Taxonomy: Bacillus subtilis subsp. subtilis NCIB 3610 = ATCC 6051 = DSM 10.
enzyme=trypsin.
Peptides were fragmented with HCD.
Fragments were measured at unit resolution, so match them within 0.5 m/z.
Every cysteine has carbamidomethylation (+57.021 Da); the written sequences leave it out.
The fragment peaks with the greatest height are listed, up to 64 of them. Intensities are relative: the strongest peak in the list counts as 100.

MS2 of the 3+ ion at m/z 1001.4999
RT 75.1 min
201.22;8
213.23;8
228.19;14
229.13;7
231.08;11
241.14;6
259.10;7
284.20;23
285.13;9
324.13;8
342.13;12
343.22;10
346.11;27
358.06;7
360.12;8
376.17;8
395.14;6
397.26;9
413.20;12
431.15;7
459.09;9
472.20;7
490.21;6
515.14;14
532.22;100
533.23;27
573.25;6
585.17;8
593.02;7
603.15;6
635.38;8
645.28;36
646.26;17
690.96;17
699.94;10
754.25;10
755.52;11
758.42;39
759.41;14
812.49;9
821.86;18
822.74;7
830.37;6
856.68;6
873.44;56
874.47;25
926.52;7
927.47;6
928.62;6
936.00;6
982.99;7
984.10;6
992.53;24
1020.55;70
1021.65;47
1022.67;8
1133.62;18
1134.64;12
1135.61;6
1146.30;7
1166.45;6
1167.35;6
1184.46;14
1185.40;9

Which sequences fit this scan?
1. EETAPFHENEITEDINLFDILPLFR [firm]

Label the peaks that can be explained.
532.22 [y4+] | 645.28 [y5+] | 758.42 [y6+] | 873.44 [y7+] | 1020.55 [y8+] | 1133.62 [y9+] | 259.10 [b2+] | 360.12 [b3+] | 431.15 [b4+] | 1184.46 [b10+] | 699.94 [b12++] | 821.86 [b14++] | 515.14 [y4-NH3+] | 342.13 [b3-H2O+] | 413.20 [b4-H2O+] | 1166.45 [b10-H2O+] | 690.96 [b12-H2O++] | 926.52 [b16-H2O++] | 982.99 [b17-H2O++] | 231.08 [a2+] | 533.23 [y4+ 13C] | 646.26 [y5+ 13C] | 759.41 [y6+ 13C] | 874.47 [y7+ 13C] | 1021.65 [y8+ 13C] | 1134.64 [y9+ 13C] | 1185.40 [b10+ 13C]

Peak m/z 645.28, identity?
m/z 645.28 = y5+; the last 5 residues (LPLFR), charge 1+.